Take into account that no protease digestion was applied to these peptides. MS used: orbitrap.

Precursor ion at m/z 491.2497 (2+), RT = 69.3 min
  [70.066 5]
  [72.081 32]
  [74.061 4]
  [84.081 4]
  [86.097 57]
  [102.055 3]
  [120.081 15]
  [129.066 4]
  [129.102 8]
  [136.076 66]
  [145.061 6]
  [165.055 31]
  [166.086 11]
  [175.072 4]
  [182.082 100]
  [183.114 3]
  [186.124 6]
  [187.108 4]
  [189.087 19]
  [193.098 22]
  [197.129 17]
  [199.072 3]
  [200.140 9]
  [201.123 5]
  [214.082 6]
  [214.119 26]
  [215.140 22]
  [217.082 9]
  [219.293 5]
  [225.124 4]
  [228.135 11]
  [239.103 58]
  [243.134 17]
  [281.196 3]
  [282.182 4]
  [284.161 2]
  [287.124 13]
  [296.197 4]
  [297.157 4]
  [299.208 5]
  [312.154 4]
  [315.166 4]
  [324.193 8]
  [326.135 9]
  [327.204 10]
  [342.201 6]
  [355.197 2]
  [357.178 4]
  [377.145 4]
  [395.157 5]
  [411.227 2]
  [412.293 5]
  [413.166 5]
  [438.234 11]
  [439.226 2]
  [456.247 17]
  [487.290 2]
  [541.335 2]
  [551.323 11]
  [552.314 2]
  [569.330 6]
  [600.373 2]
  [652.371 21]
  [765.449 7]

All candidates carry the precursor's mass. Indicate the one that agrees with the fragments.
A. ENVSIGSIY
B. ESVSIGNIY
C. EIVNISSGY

Pick C, EIVNISSGY. Series b and y, matched ions: 3 for A, 2 for B and 8 for C.

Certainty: 99%
Peak identities:
immonium V 72.08
immonium L/I 86.10
a1 102.06
immonium Y 136.08
int SG 145.06
int SS 175.07
y1 182.08
int IS-H2O 183.11
int VN-CO 186.12
int NI-CO 200.14
int IS 201.12
int VN 214.12
a2 215.14
b2-H2O 225.12
int NI 228.14
y2 239.10
b2 243.13
int NIS-H2O 297.16
int NIS 315.17
b3-H2O 324.19
y3 326.14
int IVN 327.20
b3 342.20
y4-H2O 395.16
y4 413.17
b4-H2O 438.23
b4 456.25
a5 541.34
b5-H2O 551.32
b5 569.33